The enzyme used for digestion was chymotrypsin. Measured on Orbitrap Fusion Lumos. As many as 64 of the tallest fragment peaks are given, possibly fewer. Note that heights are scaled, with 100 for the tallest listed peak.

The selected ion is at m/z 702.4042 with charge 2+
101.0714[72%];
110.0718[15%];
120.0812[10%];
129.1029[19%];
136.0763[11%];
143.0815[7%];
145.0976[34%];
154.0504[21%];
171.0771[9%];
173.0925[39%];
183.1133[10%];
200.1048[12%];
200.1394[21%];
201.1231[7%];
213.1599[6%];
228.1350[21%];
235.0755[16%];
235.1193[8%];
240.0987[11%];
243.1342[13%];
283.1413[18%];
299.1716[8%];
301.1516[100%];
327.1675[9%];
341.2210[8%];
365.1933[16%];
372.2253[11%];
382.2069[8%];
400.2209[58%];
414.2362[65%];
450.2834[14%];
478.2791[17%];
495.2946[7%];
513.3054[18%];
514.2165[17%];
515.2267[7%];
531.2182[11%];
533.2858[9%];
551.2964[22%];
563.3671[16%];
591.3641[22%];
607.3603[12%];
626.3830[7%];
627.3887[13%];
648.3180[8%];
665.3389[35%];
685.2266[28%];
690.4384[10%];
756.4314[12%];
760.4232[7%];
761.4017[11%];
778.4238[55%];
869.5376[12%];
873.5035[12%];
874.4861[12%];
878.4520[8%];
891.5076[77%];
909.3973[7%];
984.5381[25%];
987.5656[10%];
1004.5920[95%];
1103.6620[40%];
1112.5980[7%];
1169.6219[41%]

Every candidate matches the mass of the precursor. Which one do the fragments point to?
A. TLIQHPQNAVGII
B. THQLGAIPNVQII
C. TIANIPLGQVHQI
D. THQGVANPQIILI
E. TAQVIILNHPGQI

Answer: E, TAQVIILNHPGQI. The counts of b and y ions that match are 0 for A, 0 for B, 4 for C, 0 for D and 12 for E.

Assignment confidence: near certain, 99%
Peak labels:
| m/z | ion |
|---|---|
| 414.2362 | y4 |
| 551.2964 | y5 +H |
| 665.3389 | y6 +N |
| 778.4238 | y7 +L |
| 891.5076 | y8 +I |
| 1004.5920 | y9 +I |
| 1103.6620 | y10 +V |
| 173.0925 | b2 +TA |
| 301.1516 | b3 +Q |
| 400.2209 | b4 +V |
| 513.3054 | b5 +I |
| 626.3830 | b6 +I |
| 243.1342 | y2-NH3 |
| 299.1716 | y3-H2O |
| 648.3180 | y6-NH3 |
| 761.4017 | y7-NH3 |
| 874.4861 | y8-NH3 |
| 987.5656 | y9-NH3 |
| 283.1413 | b3-H2O |
| 382.2069 | b4-H2O |
| 495.2946 | b5-H2O |
| 145.0976 | a2 |
| 372.2253 | a4 |
| 200.1048 | int AQ |
| 200.1394 | int QV-CO |
| 213.1599 | int VI |
| 228.1350 | int QV |
| 235.1193 | int HP |
| 341.2210 | int QVI |
| 365.1933 | int LNH |
| 478.2791 | int ILNH |
| 101.0714 | imm Q |
| 110.0718 | imm H |